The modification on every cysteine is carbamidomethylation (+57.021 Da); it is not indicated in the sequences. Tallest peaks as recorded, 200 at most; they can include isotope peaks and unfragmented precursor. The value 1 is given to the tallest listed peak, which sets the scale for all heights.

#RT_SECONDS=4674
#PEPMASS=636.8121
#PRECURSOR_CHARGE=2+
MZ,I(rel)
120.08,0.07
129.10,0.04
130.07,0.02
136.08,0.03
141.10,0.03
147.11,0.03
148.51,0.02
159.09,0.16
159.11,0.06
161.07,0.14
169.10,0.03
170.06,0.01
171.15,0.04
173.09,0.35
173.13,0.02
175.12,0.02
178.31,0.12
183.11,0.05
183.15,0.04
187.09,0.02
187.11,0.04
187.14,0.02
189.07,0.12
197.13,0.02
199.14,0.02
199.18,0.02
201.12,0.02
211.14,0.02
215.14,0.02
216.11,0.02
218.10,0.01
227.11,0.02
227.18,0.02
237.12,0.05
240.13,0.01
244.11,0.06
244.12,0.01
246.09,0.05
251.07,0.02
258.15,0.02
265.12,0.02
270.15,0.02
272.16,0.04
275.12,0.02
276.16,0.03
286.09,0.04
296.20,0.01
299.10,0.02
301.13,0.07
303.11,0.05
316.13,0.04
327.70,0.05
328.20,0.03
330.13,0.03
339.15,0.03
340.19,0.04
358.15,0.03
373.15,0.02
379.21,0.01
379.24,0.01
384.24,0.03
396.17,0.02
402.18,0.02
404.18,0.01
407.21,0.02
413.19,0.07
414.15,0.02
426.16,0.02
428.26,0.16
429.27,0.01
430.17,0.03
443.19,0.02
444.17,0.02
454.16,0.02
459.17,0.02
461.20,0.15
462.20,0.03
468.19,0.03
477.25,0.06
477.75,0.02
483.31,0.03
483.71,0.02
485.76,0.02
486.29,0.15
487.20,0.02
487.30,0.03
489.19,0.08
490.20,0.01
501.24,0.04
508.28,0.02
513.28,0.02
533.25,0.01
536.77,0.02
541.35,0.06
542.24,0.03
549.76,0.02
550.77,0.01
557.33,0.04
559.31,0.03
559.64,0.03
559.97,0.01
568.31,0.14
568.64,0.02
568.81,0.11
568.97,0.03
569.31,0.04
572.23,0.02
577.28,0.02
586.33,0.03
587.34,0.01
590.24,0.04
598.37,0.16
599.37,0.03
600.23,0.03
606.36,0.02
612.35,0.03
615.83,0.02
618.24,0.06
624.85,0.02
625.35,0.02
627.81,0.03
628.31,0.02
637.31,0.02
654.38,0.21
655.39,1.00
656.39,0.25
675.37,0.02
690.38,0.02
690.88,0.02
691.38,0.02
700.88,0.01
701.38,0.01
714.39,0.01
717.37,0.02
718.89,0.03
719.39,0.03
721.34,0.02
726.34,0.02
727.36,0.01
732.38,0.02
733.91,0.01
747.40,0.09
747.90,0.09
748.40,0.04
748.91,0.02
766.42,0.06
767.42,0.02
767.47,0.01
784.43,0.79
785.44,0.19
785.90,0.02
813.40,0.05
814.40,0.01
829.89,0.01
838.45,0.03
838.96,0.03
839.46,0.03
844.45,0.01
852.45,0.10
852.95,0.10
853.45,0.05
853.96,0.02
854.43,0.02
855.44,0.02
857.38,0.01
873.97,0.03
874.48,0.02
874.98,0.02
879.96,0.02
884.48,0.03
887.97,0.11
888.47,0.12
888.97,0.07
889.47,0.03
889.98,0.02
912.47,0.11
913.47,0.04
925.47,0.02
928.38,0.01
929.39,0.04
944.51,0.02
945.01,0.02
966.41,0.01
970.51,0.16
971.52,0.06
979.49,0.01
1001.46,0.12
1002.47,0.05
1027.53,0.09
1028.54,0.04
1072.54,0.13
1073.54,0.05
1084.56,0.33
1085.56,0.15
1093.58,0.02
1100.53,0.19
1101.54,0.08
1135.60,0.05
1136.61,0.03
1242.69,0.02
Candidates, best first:
* GMGGWEGGIRVPG | 0.99
Calculated mass: 1271.6081 Da | Precursor error: +1.2 ppm | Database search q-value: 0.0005 | Measured neutral mass: 1271.610 Da | Termini: one end was not made by the enzyme
Assigned peaks: 159.09 Imm-W | 161.07 a2 | 173.09 y2 | 189.07 b2 | 197.13 internal-VP | 216.11 internal-GW-28 | 244.11 internal-GW | 246.09 b3 | 272.16 y3 | 275.12 a4 | 301.13 internal-GGW | 303.11 b4 | 316.13 internal-WE | 373.15 internal-GWE | 384.24 internal-GGIR | 428.26 y4 | 429.27 y4 isotope | 430.17 internal-GGWE | 461.20 a5 | 462.20 a5 isotope | 477.25 y9-17^2 | 477.75 y9-17^2 isotope | 485.76 y9^2 | 489.19 b5 | 490.20 b5 isotope | 501.24 b10^2 | 541.35 y5 | 590.24 a6 | 598.37 y6 | 599.37 y6 isotope | 600.23 b6-18 | 618.24 b6 | 627.81 prec-18^2 | 628.31 prec-18^2 isotope | 655.39 y7 | 656.39 y7 isotope | 766.42 y8-18 | 767.42 y8-18 isotope | 784.43 y8 | 785.44 y8 isotope | 970.51 y9 | 971.52 y9 isotope | 1001.46 b10 | 1002.47 b10 isotope | 1027.53 y10 | 1028.54 y10 isotope | 1072.54 a11 | 1073.54 a11 isotope | 1084.56 y11 | 1085.56 y11 isotope | 1100.53 b11 | 1101.54 b11 isotope

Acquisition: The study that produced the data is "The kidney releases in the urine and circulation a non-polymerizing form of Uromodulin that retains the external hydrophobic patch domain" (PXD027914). The sample is from Homo sapiens. Conditions of this sample: method: Orbitrap Fusion Lumos, trypsin digest, EThcD. Protein digestion was performed with trypsin. Fragmentation was carried out by HCD.